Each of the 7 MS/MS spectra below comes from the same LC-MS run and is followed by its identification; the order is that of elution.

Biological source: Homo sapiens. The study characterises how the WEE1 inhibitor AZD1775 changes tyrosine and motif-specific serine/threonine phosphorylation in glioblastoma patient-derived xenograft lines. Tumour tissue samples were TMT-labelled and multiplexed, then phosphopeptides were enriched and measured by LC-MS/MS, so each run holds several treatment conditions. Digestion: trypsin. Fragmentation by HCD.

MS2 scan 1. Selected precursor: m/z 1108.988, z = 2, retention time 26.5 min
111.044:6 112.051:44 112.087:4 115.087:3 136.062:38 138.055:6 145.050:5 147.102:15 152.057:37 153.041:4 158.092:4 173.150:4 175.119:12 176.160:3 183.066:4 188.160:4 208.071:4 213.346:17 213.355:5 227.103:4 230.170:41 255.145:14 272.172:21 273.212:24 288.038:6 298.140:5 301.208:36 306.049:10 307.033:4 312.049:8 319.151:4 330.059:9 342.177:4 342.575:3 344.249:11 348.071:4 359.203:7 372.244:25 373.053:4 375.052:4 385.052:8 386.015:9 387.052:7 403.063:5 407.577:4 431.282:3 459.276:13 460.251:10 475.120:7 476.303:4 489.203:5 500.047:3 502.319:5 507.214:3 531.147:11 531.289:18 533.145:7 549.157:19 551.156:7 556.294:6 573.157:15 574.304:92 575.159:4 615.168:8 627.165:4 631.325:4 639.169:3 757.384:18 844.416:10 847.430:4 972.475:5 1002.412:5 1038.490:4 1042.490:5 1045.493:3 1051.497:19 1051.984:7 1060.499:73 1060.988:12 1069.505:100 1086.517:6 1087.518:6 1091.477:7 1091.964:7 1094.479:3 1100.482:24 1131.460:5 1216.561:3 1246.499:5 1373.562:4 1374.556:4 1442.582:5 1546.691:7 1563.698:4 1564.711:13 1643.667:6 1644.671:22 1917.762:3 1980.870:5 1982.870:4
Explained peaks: 175.119 [y1 +R], 272.172 [y2 +P], 359.203 [y3 +S], 460.251 [y4 +T], 531.289 [y5 +A], 757.384 [y7 +PE], 844.416 [y8 +S], 972.475 [y9 +Q], 1086.517 [y10 +N], 1643.667 [y14], 301.208 [b1 +[TMT6plex]-A], 372.244 [b2 +A], 459.276 [b3 +S], 574.304 [b4 +D], 631.325 [b5 +G], 1002.412 [b7 +QY[Phospho]], 1131.460 [b8 +E], 1373.562 [b10 +NQ], 158.092 [y1-NH3], 255.145 [y2-NH3], 342.177 [y3-NH3], 556.294 [b4-H2O], 1442.582 [b11-H2O], 273.212 [a1], 344.249 [a2], 431.282 [a3], 1100.482 [precursor-NH3^2+], 227.103 [PE internal], 298.140 [PEA internal], 112.087 [Imm-R-NH3], 230.170 [intact tag], 1087.518 [y10 iso1], 1374.556 [b10 iso1]
Proposed peptides:
  [TMT6plex]-AASDGQY[Phospho]ENQSPEATSPR (prob. 99%)
Formula: C85[13C]4H139N25[15N]O38P
Explained intensity: 39%

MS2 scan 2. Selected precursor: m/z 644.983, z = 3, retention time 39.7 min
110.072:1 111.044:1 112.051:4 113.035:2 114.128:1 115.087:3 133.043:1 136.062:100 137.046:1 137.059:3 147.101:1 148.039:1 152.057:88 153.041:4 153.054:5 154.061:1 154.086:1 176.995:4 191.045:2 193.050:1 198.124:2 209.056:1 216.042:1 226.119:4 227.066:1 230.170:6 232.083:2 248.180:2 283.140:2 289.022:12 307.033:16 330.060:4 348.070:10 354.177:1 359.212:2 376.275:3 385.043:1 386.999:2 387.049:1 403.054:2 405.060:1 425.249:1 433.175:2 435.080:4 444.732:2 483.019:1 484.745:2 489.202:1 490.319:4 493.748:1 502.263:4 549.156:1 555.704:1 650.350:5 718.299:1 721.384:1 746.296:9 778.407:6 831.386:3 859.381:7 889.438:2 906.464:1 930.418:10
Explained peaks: 376.275 [y1 +K[TMT6plex]], 490.319 [y2 +N], 650.350 [y3 +C[Carbamidomethyl]], 721.384 [y4 +A], 778.407 [y5 +G], 906.464 [y6 +Q], 502.263 [y7^2+ +P], 359.212 [b1 +[TMT6plex]-E], 746.296 [b4 +SGY[Phospho]], 859.381 [b5 +I], 930.418 [b6 +A], 889.438 [y6-NH3], 493.748 [y7-NH3^2+], 718.299 [a4], 831.386 [a5], 133.043 [Imm-C(cam)], 216.042 [Imm-Y(ph)], 230.170 [intact tag]
Proposed peptides:
  [TMT6plex]-ESGY[Phospho]IAPQGAC[Carbamidomethyl]NK[TMT6plex] (prob. 90%)
Formula: C74[13C]8H132N19[15N]2O28PS
Explained intensity: 18%

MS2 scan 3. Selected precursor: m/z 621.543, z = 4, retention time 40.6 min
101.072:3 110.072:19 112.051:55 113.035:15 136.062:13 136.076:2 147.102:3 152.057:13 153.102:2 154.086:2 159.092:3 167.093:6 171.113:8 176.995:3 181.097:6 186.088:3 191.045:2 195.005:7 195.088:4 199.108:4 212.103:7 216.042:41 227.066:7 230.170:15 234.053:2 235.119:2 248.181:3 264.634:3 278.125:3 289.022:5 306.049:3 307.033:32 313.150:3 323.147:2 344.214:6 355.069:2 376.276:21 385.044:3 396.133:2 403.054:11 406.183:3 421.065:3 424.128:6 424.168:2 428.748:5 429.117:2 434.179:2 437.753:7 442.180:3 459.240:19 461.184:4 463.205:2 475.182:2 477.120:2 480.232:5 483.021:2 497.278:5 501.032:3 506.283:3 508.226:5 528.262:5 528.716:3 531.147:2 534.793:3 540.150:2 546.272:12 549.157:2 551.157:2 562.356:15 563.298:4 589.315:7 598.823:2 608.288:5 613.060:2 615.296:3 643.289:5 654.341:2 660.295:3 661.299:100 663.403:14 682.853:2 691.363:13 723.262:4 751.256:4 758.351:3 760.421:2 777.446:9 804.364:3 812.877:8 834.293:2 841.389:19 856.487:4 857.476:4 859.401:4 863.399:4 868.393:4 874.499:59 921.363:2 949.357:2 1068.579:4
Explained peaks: 376.276 [y1 +K[TMT6plex]], 562.356 [y2 +W], 663.403 [y3 +T], 777.446 [y4 +N], 874.499 [y5 +P], 437.753 [y5^2+], 506.283 [y6^2+ +H], 1068.579 [y7 +G], 534.793 [y7^2+], 598.823 [y8^2+ +Q], 691.363 [y10^2+ +GQ], 812.877 [y11^2+ +Y[Phospho]], 863.399 [y12^2+ +T], 608.288 [y13^3+ +P], 344.214 [b1 +[TMT6plex]-N], 459.240 [b2 +D], 546.272 [b3 +S], 661.299 [b4 +D], 758.351 [b5 +P], 859.401 [b6 +T], 760.421 [y4-NH3], 856.487 [y5-H2O], 857.476 [y5-NH3], 428.748 [y5-H2O^2+], 497.278 [y6-H2O^2+], 654.341 [y9-NH3^2+], 682.853 [y10-NH3^2+], 804.364 [y11-NH3^2+], 528.262 [b3-H2O], 643.289 [b4-H2O], 841.389 [b6-H2O], 167.093 [GH-CO internal], 171.113 [PT-CO internal], 181.097 [PT-H2O internal], 186.088 [GQ internal], 195.088 [GH internal], 199.108 [PT internal], 212.103 [PN internal], 235.119 [HP internal], 313.150 [PNT internal], 323.147 [QGH internal], 406.183 [GHPN internal], 429.117 [Y[Phospho]GQ internal], 101.072 [Imm-Q], 110.072 [Imm-H], 136.076 [Imm-Y], 159.092 [Imm-W], 216.042 [Imm-Y(ph)], 230.170 [intact tag]
Proposed peptides:
  [TMT6plex]-NDSDPTY[Phospho]GQQGHPNTWK[TMT6plex] (prob. 99%)
Formula: C99[13C]8H158N27[15N]2O37P
Explained intensity: 64%

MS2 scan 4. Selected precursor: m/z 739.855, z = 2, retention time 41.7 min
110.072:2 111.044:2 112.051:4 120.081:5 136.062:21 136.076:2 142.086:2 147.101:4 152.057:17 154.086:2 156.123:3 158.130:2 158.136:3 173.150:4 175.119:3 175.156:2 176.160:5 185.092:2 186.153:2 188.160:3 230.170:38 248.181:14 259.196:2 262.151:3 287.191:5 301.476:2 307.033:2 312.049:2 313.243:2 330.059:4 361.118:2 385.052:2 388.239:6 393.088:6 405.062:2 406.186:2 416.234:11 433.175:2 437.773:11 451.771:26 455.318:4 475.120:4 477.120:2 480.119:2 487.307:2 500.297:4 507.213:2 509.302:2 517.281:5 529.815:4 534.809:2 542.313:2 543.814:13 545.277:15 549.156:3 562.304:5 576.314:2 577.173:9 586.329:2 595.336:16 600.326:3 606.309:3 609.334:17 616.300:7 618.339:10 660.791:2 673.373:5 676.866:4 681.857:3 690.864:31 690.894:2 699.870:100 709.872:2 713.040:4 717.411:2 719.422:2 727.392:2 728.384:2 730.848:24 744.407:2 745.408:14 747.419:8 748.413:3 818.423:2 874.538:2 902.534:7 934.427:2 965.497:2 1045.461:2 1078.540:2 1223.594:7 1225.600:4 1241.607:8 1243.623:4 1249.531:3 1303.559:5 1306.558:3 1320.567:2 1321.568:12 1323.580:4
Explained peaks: 393.088 [y2 +MY[Phospho]], 480.119 [y3 +S], 577.173 [y4 +P], 934.427 [y5 +K[TMT6plex]], 287.191 [b1 +[TMT6plex]-G], 416.234 [b2 +E], 545.277 [b3 +E], 902.534 [b4 +K[TMT6plex]], 451.771 [b4^2+], 500.297 [b5^2+ +P], 543.814 [b6^2+ +S], 609.334 [b7^2+ +M], 1045.461 [y6-H2O], 534.809 [b6-H2O^2+], 600.326 [b7-H2O^2+], 259.196 [a1], 388.239 [a2], 517.281 [a3], 874.538 [a4], 690.864 [precursor-H3PO4^2+], 730.848 [precursor-H2O^2+], 136.076 [Imm-Y], 230.170 [intact tag]
Proposed peptides:
  [TMT6plex]-GEEK[TMT6plex]PSMY[Phospho] (prob. 99%)
Formula: C56[13C]8H102N11[15N]2O22PS
Explained intensity: 36%

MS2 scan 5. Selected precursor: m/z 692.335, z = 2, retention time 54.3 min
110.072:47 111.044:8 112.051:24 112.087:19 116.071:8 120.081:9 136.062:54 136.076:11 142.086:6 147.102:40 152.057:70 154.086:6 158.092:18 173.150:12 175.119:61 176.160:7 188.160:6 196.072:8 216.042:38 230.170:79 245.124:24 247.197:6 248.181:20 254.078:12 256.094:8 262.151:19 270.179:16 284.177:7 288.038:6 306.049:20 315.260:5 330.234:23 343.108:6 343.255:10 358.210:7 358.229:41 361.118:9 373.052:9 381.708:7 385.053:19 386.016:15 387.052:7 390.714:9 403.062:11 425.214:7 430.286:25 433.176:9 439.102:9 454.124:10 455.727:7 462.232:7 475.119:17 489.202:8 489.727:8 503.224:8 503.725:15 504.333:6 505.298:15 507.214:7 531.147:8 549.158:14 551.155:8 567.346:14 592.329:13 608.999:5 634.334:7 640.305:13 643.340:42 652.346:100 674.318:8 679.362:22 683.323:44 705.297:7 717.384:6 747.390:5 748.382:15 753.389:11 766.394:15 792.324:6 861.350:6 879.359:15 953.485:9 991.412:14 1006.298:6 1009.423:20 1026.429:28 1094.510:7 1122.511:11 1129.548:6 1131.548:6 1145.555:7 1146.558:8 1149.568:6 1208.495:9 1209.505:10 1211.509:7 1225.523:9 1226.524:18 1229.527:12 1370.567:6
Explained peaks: 175.119 [y1 +R], 262.151 [y2 +S], 705.297 [y5 +SY[Phospho]L], 792.324 [y6 +S], 879.359 [y7 +S], 1026.429 [y8 +F], 358.229 [b1 +[TMT6plex]-Q], 505.298 [b2 +F], 592.329 [b3 +S], 679.362 [b4 +S], 766.394 [b5 +S], 1009.423 [b6 +Y[Phospho]], 1122.511 [b7 +L], 158.092 [y1-NH3], 245.124 [y2-NH3], 358.210 [y3-NH3], 861.350 [y7-H2O], 748.382 [b5-H2O], 991.412 [b6-H2O], 330.234 [a1], 1094.510 [a7], 643.340 [precursor-H3PO4^2+], 683.323 [precursor-H2O^2+], 112.087 [Imm-R-NH3], 120.081 [Imm-F], 136.076 [Imm-Y], 216.042 [Imm-Y(ph)], 230.170 [intact tag]
Proposed peptides:
  [TMT6plex]-QFSSSY[Phospho]LSR (prob. 90%)
Formula: C55[13C]4H92N14[15N]O21P
Explained intensity: 40%

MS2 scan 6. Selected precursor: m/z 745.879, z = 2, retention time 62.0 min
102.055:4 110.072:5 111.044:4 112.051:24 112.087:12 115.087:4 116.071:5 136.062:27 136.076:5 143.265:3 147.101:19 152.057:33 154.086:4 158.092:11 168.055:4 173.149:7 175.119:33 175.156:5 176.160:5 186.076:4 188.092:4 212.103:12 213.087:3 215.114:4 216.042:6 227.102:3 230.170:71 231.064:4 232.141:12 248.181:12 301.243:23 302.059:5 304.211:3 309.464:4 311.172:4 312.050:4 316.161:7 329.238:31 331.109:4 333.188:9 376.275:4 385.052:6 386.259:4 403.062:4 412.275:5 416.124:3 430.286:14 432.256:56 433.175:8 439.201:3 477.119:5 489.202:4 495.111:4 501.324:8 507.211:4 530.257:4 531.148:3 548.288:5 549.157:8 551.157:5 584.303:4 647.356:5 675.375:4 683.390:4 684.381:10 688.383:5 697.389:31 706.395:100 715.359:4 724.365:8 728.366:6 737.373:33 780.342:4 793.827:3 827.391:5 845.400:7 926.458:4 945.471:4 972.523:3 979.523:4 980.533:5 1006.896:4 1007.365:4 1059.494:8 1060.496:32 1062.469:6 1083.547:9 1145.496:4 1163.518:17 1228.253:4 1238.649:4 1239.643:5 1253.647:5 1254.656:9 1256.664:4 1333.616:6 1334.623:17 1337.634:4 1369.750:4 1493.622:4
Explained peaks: 175.119 [y1 +R], 232.141 [y2 +G], 333.188 [y3 +T], 432.256 [y4 +V], 329.238 [b1 +[TMT6plex]-V], 430.286 [b2 +T], 501.324 [b3 +A], 845.400 [b5 +Y[Phospho]T], 1059.494 [b7 +VD], 158.092 [y1-NH3], 215.114 [y2-NH3], 316.161 [y3-NH3], 530.257 [y5-NH3], 1145.496 [y10-NH3], 412.275 [b2-H2O], 827.391 [b5-H2O], 926.458 [b6-H2O], 301.243 [a1], 416.124 [TAY[Phospho] internal], 112.087 [Imm-R-NH3], 136.076 [Imm-Y], 216.042 [Imm-Y(ph)], 230.170 [intact tag]
Proposed peptides:
  [TMT6plex]-VTAY[Phospho]TVDVTGR (prob. 99%)
Formula: C59[13C]4H105N15[15N]O23P
Explained intensity: 34%

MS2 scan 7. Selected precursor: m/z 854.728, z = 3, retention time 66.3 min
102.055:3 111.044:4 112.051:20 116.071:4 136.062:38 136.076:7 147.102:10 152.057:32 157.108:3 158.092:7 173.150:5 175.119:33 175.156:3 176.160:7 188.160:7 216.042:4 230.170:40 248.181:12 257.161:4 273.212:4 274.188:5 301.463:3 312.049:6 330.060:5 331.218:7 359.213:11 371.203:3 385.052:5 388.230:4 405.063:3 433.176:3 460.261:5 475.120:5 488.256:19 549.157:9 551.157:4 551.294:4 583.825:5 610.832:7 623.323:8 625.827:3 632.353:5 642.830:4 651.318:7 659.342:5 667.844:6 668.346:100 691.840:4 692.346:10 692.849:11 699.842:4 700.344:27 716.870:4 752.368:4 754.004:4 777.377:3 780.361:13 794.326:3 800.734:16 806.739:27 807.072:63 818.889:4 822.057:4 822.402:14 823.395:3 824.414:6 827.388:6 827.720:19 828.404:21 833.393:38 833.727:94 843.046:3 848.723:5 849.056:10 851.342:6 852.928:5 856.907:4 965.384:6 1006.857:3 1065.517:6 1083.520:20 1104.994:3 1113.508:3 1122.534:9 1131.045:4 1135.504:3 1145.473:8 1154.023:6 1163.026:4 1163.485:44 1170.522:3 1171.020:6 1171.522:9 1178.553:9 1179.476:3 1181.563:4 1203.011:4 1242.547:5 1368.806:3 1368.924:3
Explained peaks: 175.119 [y1 +R], 274.188 [y2 +V], 388.230 [y3 +N], 551.294 [y4 +Y], 794.326 [y5 +Y[Phospho]], 851.342 [y6 +G], 965.384 [y7 +N], 1163.485 [y9 +PT], 359.213 [b1 +[TMT6plex]-E], 488.256 [b2 +E], 651.318 [b3 +Y], 780.361 [b4 +E], 642.830 [b6^2+ +M[Oxidation]K[TMT6plex]], 700.344 [b7^2+ +D], 157.108 [y1-H2O], 158.092 [y1-NH3], 257.161 [y2-NH3], 371.203 [y3-NH3], 1145.473 [y9-H2O], 331.218 [a1], 460.261 [a2], 623.323 [a3], 752.368 [a4], 833.393 [precursor-CH4SO^3+], 848.723 [precursor-H2O^3+], 849.056 [precursor-NH3^3+], 102.055 [Imm-E], 136.076 [Imm-Y], 216.042 [Imm-Y(ph)], 230.170 [intact tag], 833.727 [precursor-CH4SO^3+ iso1]
Proposed peptides:
  [TMT6plex]-EEYEM[Oxidation]K[TMT6plex]DPTNGY[Phospho]YNVR (prob. 95%)
  [TMT6plex]-EEYEM[Oxidation]K[TMT6plex]DPTNGYY[Phospho]NVR (prob. 5%)
Too few site-determining ions to place the modification firmly.
Formula: C103[13C]8H167N24[15N]2O39PS
Explained intensity: 40%